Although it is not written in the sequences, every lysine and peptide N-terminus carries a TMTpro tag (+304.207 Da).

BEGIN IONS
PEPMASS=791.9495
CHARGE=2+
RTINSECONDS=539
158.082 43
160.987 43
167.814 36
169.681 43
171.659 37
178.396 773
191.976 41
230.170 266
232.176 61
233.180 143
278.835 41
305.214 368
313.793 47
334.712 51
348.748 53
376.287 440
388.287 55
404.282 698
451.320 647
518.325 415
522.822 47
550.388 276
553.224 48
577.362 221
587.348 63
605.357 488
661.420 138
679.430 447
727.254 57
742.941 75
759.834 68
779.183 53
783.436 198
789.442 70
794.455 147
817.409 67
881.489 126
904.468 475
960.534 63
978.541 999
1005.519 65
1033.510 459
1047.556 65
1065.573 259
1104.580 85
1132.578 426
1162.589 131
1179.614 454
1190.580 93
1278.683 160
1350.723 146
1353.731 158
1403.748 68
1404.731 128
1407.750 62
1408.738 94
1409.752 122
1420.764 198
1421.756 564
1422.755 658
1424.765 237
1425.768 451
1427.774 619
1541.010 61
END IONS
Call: VNSPSDEVK
Posterior probability: 99%
Other contenders: nothing close
Chemical formula: C56[13C]14H117N13[15N]4O23; Monoisotopic mass: 1581.8859 Da; Mass error: -0.9 ppm; Bonds covered: 8 of 8; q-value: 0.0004; Stretches of unproven order: none
Assignments:
978.541 y6
404.282 b1
451.320 y1
605.357 b3
904.468 b6
1033.510 b7
1179.614 y8
679.430 y3
376.287 a1
1132.578 b8
518.325 b2
305.214 tag ion
550.388 y2
1065.573 y7
577.362 a3
783.436 p-NH3²⁺
794.455 y4
661.420 y3-H2O
1162.589 y8-NH3
881.489 y5
1104.580 a8
789.442 b5
1005.519 a7
1047.556 y7-H2O
960.534 y6-H2O
587.348 b3-H2O

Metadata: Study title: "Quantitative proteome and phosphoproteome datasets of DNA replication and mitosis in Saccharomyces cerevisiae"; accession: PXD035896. Organism(s): Saccharomyces cerevisiae. Sample details: strain: W303; material: cells; genotype: wild type; medium: YEPD (yeast extract, peptone, glucose); method: TMT isobaric labelling. Proteins were cut into peptides with trypsin. The data were collected using HCD fragmentation.